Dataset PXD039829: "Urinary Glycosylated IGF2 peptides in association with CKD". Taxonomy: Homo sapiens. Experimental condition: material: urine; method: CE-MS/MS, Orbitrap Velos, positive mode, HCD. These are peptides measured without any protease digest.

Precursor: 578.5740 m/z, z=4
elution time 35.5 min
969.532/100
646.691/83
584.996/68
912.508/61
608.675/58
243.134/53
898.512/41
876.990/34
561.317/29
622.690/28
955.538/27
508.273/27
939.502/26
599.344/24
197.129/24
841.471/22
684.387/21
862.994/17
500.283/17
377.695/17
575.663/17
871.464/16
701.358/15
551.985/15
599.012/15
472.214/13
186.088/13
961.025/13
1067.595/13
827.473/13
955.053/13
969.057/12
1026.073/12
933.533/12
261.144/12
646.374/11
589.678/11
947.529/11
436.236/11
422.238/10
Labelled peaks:
y_2 +EL: 261.144
b_4: 472.214
b_6 +TK: 701.358
b_8 +AV: 871.464
b_8(2+): 436.236
b_9(2+) +K: 500.283
b_16(2+): 841.471
b_16(3+): 561.317
b_17(2+) +A: 876.990
b_17(3+): 584.996
b_18(2+) +A: 912.508
b_18(3+): 608.675
b_19(2+) +N: 969.532
b_19(3+): 646.691
b_20(2+) +L: 1026.073
b_20(3+): 684.387
y_2-18: 243.134
b_7-18(2+): 377.695
b_19-17(2+): 961.025
internal AN: 186.088
Best hit: REGETKAVKTVRTPGAAANLEL
Probability: 90%
Other possibilities: nothing close
PTMs: none; Calculated mass: 2310.2656 Da; Mass error: +0.6 ppm; Explained intensity: 65%; Backbone bonds with an ion: 9 of 21; Taxon: Homo sapiens; Precursor neutral mass: 2310.267 Da